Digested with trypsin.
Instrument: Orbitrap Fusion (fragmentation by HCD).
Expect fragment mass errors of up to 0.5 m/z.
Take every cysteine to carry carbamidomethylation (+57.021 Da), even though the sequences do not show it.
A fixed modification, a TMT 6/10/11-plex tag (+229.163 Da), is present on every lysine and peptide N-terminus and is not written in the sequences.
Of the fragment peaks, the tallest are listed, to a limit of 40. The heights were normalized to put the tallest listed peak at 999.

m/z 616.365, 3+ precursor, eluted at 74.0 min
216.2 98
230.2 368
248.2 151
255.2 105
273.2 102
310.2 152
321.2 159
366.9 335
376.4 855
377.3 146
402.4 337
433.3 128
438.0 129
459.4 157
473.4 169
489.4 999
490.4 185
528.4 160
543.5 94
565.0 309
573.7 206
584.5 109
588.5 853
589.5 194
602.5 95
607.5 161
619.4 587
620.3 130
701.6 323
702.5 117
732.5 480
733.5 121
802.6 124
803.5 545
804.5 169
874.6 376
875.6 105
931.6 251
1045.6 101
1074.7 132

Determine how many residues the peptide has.
The peptide is 14 residues long.

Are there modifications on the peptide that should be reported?
No, there is none to report.

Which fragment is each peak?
{"b3++": 230.2, "b4++": 310.2, "b5++": 366.9, "y1": 376.4, "y1 13C": 377.3, "b7++": 438.0, "b3": 459.4, "y2": 489.4, "y2 13C": 490.4, "b10-H2O++": 565.0, "b10++": 573.7, "y3": 588.5, "y3 13C": 589.5, "b4": 619.4, "b4 13C": 620.3, "y4": 701.6, "y4 13C": 702.5, "b5": 732.5, "b5 13C": 733.5, "y5": 802.6, "b6": 803.5, "b6 13C": 804.5, "b7": 874.6, "b7 13C": 875.6, "b8": 931.6, "b9": 1045.6}

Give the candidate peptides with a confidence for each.
SAACLAAGNTLVLK, probability 99%

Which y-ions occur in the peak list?
y1, y2, y3, y4 and y5.

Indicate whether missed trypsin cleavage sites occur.
No, none.

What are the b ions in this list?
b3, b4, b5, b6, b7, b8, b9 and b10.